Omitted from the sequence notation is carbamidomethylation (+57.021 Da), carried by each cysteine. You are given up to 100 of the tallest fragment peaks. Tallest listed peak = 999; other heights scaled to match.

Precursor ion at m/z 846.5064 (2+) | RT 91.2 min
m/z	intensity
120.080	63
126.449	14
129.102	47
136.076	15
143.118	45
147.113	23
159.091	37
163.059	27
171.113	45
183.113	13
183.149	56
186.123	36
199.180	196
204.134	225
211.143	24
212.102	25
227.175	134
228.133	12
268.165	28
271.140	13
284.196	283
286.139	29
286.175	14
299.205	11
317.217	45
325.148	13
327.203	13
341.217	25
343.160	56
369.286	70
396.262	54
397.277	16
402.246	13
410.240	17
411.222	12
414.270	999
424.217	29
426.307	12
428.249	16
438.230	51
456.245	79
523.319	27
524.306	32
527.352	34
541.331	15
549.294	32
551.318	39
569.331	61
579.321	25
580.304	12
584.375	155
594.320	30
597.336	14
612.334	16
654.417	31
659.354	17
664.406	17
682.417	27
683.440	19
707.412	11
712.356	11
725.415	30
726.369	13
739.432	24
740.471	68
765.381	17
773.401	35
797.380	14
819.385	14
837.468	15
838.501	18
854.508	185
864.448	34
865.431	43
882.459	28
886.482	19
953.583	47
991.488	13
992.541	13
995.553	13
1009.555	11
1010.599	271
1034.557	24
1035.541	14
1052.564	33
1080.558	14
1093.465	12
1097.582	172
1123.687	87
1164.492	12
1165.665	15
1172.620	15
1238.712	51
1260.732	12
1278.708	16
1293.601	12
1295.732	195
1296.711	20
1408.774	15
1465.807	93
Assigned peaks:
y1 +K	147.113
y2 +G	204.134
y3 +I	317.217
y4 +P	414.270
y5 +I	527.352
y6 +G	584.375
y7 +V	683.440
y8 +G	740.471
y9 +N	854.508
y10 +V	953.583
y11 +G	1010.599
y12 +L	1123.687
y13 +D	1238.712
y14 +G	1295.732
b2 +IL	227.175
b3 +G	284.196
b4 +L	397.277
b6 +GD	569.331
b7 +L	682.417
b8 +G	739.432
b9 +V	838.501
b11 +NG	1009.555
b13 +VG	1165.665
y1-H2O	129.102
y2-H2O	186.123
y3-H2O	299.205
y4-H2O	396.262
y9-NH3	837.468
y14-NH3	1278.708
b6-H2O	551.318
b7-H2O	664.406
b11-NH3	992.541
b14-H2O	1260.732
a2	199.180
a4	369.286
a6	541.331
a7	654.417
int LG-CO	143.118
int LG	171.113
int IP-CO	183.149
int IP	211.143
int GLG	228.133
int GIP	268.165
int GVN	271.140
int LGD	286.139
int GVGI	327.203
int LGLG	341.217
int GLGD	343.160
Best hit: ILGLGDLGVNGVGIPIGK
Match probability: 0.99
Not ruled out: n/a
Modified residues: none; Theoretical neutral mass: 1690.9982 Da; Share of listed intensity explained: 74%; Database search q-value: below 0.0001; Protein: Malic enzyme (SMACR_02528, A0A8S8ZTS4); Residues: 449-466; Taxon: Sordaria macrospora; Precursor neutral mass: 1690.998 Da

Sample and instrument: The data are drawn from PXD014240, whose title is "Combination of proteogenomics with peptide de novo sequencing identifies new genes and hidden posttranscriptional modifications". Organism: Sordaria macrospora. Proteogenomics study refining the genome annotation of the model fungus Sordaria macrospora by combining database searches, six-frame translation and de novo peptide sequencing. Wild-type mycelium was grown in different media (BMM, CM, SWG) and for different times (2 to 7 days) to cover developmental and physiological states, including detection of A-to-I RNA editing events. Recorded for this sample: strain: R19027 (wild type); genotype: wild type; genome: PRJNA391581; material: mycelium; time: 7 days; medium: BMM liquid medium; method: trypsin digestion, pH 8. Proteins were cut into peptides with trypsin.